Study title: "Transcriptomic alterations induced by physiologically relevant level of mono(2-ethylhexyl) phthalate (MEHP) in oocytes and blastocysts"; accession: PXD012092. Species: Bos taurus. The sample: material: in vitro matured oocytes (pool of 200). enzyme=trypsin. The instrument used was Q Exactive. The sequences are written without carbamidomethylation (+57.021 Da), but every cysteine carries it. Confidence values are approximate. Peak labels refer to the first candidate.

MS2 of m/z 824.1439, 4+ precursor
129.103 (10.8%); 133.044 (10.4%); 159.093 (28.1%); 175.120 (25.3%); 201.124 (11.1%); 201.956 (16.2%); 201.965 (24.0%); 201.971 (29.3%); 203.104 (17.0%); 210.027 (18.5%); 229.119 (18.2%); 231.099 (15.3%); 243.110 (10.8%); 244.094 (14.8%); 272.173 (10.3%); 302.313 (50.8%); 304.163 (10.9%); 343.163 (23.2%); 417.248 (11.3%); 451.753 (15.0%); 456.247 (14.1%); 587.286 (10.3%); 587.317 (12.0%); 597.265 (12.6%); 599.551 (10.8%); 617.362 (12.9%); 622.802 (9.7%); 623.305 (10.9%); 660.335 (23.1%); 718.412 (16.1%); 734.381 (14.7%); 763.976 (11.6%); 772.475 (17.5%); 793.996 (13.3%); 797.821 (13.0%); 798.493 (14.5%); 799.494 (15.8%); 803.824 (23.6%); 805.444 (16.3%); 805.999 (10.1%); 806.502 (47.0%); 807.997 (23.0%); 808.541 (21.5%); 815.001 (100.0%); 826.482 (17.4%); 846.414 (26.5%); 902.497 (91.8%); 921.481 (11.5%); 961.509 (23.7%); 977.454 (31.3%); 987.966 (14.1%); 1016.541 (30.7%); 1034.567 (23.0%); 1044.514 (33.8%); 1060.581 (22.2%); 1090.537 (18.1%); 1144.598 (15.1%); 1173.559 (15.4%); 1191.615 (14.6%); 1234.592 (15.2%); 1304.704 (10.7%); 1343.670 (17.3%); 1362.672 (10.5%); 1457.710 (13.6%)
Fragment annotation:
* 902.497 = y8+
* 1044.514 = b9+
* 1016.541 = y9+
* 159.093 = immonium W
* 175.120 = y1+
* 1343.670 = b12+
* 203.104 = a2+
* 805.444 = y7+
* 718.412 = y6+
* 1173.559 = b10+
* 231.099 = b2+
* 1144.598 = y10+
* 451.753 = y8++
* 1457.710 = b13+
* 617.362 = y5+
* 587.317 = b5+
* 417.248 = y3+
* 623.305 = b11++ iso1
* 304.163 = y2+
* 1362.672 = y12+
* 133.044 = immonium C(cam)
* 587.286 = b10++
* 622.802 = b11++
Candidate: TETVRPCTVEAVNWCQSMQNPSTSLLER (confidence 99%)
Error: +5.8 ppm | Bond coverage: 17 of 27 | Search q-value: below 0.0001 | Protein's organism: Bos taurus | Precursor neutral mass: 3292.546 Da | Stretches of unproven order: T1-E2, T3-R5, P6-V9, W14-Q16, S17-M18, S24-L25